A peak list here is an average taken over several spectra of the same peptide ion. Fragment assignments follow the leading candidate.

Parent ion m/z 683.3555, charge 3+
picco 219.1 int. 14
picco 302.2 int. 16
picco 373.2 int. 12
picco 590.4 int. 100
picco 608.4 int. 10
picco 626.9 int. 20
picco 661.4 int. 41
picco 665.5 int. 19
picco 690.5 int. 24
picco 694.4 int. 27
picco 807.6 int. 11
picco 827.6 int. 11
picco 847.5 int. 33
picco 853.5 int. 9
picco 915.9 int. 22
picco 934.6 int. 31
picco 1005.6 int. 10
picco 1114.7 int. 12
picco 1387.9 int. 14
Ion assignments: y6+ (590.4) | y9+ +SAV (847.5) | y10+ +S (934.6) | y11+ +A (1005.6) | y15+ (1387.9) | y15++ (694.4) | b7+ (661.4) | b12+ (1114.7) | a9+ (827.6)
Call: GAAFASRPPSTASSAVLTSGGR
Reliability: 60%

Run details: Source organism: Zea mays. For these spectra the fragmentation method was HCD. MS2 resolution: low (0.5 m/z tolerance).